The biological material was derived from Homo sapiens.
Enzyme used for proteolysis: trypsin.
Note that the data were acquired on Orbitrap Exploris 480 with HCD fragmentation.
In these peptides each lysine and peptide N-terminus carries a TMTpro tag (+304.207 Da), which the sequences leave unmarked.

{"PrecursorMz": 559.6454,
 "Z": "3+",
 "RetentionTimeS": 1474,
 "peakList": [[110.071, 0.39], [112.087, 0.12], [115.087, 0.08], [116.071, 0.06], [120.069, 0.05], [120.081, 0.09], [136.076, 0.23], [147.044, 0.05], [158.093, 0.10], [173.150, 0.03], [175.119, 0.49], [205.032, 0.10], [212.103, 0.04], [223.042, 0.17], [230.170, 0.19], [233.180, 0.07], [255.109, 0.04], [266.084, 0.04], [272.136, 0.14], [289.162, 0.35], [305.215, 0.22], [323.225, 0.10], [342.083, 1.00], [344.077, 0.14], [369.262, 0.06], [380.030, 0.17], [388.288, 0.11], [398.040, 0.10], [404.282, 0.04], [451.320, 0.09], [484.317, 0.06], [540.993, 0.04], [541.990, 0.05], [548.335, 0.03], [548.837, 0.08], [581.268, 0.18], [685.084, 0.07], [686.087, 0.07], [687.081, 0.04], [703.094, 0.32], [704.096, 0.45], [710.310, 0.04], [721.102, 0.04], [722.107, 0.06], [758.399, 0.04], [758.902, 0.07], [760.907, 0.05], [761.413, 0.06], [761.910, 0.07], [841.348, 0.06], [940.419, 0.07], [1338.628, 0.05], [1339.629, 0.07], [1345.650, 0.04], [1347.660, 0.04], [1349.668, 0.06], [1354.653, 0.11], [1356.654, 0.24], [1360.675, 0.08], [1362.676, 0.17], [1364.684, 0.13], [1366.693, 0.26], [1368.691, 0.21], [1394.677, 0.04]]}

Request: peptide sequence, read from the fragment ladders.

The precursor has m/z 559.6454 and charge 3+, which gives a neutral mass of 1675.914 Da.

Beginning at water plus a proton (19.018), read the y ions from the C-terminus:
y1 175.119: +156.101 = R
y2 289.162: +114.043 = N
y4 581.268: +292.106 = a gap that could be E + Y
y5 710.310: +129.042 = E
y6 841.348: +131.038 = M
y7 940.419: +99.071 = V
What remains between the final y ion and the whole peptide (MH+)? 736.50 = K(+304.21) with the terminal +304.21

Partial sequence: KVME<292.106>NR.

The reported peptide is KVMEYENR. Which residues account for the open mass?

- YE: calculated 292.106, observed 292.106
Peptide mass: 1675.921 Da (calculated).

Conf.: very high
Peaks accounted for: 112.087 [imm R-NH3], 136.076 [imm Y], 158.093 [y1-NH3], 175.119 [y1], 272.136 [y2-NH3], 289.162 [y2], 305.215 [cleaved tag], 369.262 [b1^2], 484.317 [b3^2], 548.837 [b4^2], 581.268 [y4], 710.310 [y5], 841.348 [y6], 940.419 [y7]